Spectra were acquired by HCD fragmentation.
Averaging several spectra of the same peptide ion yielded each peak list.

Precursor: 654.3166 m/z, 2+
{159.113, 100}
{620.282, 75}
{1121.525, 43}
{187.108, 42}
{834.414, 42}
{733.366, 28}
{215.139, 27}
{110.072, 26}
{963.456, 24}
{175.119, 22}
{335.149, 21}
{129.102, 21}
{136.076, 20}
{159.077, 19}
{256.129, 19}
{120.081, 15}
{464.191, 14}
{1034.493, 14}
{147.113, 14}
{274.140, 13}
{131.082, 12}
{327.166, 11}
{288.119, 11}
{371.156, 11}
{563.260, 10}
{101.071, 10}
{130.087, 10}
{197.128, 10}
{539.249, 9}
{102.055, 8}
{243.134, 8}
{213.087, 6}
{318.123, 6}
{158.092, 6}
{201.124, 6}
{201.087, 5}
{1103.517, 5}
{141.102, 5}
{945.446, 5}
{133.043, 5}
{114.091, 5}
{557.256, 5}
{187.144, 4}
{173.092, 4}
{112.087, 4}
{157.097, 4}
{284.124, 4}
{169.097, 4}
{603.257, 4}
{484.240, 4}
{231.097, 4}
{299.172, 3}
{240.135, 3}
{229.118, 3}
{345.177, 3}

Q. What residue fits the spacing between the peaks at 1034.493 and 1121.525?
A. A difference of 87.032 is observed; it matches serine (S), residue mass 87.032.

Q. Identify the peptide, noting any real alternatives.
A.
- SVSAETIGVEC[Carbamidomethyl]R, probability 99%

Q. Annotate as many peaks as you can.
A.
a2: 159.113
y5: 620.282
y10: 1121.525
b2: 187.108
y7: 834.414
y6: 733.366
TI internal: 215.139
y8: 963.456
y1: 175.119
y2: 335.149
GV-CO internal: 129.102
SA internal: 159.077
b3-H2O: 256.129
y3: 464.191
y9: 1034.493
b3: 274.140
SA-CO internal: 131.082
b4-H2O: 327.166
SAE internal: 288.119
y4: 563.260
TI-H2O internal: 197.128
immonium E: 102.055
ET-H2O internal: 213.087
y2-NH3: 318.123
y1-NH3: 158.092
VE-CO internal: 201.124
AE internal: 201.087
y10-H2O: 1103.517
y8-H2O: 945.446
immonium C(cam): 133.043
b6-H2O: 557.256
TI-CO internal: 187.144
AE-CO internal: 173.092
immonium R-NH3: 112.087
GV internal: 157.097
b2-H2O: 169.097
y5-NH3: 603.257
ET internal: 231.097
VE internal: 229.118
b4: 345.177

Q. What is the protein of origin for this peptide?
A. Histidinol-phosphate aminotransferase (hisC, P06986), residues 114 to 125.

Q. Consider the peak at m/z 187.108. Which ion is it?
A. m/z 187.108, ion b2, the first 2 residues (SV), charge 1+.